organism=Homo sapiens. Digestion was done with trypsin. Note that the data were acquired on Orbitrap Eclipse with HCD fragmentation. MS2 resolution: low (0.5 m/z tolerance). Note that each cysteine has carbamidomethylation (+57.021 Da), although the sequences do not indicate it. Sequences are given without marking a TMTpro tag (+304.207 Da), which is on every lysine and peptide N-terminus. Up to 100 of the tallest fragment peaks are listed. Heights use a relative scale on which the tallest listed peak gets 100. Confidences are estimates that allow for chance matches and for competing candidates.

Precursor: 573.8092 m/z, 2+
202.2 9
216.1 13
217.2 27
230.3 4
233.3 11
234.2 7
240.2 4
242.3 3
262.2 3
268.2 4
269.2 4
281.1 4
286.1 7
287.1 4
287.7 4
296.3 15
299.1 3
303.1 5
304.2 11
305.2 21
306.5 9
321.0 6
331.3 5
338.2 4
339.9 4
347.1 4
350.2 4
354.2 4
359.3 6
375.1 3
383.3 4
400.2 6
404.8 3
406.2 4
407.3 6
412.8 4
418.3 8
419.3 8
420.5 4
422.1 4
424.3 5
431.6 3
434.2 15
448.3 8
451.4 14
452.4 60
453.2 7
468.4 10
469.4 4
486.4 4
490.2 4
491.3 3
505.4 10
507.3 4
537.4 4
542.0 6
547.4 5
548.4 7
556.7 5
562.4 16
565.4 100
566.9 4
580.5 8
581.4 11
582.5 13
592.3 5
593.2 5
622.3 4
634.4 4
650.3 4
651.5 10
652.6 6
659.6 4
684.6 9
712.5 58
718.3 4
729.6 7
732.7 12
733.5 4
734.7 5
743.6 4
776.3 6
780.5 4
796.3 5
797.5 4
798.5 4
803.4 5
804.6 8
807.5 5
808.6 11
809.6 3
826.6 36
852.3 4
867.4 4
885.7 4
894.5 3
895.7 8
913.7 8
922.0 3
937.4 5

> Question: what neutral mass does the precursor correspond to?
That works out to 1145.604 Da: (m/z − 1.00728) × 2.

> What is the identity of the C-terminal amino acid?
Threonine (T)

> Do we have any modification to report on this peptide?
No, none to report.

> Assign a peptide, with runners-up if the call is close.
FLFNSNT (very likely)

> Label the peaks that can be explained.
y2-H2O = 216.1; y2-NH3 = 217.2; y3-NH3 = 304.2; b1 = 452.4; b1 isotope = 453.2; b2-H2O = 547.4; y5 = 582.5; a3 = 684.6; b3 = 712.5; b4-H2O = 808.6; b4 = 826.6; b5-H2O = 895.7; b5 = 913.7